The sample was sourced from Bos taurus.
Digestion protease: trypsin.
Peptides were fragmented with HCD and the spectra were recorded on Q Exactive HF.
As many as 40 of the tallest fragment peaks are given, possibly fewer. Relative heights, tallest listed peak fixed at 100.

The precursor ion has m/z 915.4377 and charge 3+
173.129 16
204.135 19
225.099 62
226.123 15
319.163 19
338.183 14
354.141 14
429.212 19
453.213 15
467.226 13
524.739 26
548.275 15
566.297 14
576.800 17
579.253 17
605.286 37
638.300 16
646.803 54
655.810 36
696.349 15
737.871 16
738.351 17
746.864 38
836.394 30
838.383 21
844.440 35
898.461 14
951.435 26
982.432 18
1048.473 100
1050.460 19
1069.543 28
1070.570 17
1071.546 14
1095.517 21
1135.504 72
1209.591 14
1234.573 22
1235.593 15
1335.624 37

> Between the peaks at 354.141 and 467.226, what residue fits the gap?
The spacing comes out at 113.085. That corresponds to leucine or isoleucine (L/I), residue mass 113.084.

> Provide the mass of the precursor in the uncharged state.
By the relation M = (m/z − 1.00728) × 3, M is 2743.291 Da.

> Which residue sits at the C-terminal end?
That is lysine (K).

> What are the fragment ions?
[(204.135, "y2 +GK"), (579.253, "y6"), (836.394, "y9 +GSL"), (1048.473, "y11 +PD"), (524.739, "y11²⁺"), (1135.504, "y12 +S"), (1234.573, "y13 +V"), (1335.624, "y14 +T"), (354.141, "b3 +TN(+0.98)H"), (467.226, "b4 +I"), (982.432, "b9"), (1095.517, "b10 +L"), (605.286, "b11²⁺ +N"), (655.810, "b12²⁺ +T"), (646.803, "b12-H2O²⁺"), (696.349, "b13-H2O²⁺"), (746.864, "b14-H2O²⁺")]

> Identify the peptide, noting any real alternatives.
TN(+0.98)HIGHTGYLNTVTVSPDGSLC(+57.02)ASGGK
Probability correct: 95%

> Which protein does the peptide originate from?
Small ribosomal subunit protein RACK1 (RACK1, P63243), residues 186 to 212.

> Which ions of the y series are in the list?
y2, y6, y9, y11, y12, y13 and y14.

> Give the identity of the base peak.
The signal at m/z 1048.473 corresponds to y11, namely the last 11 residues (PDGSLCASGGK), charge 1+.

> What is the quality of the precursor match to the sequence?
Using the theoretical m/z of 915.4363, one obtains an error of +1.5 ppm.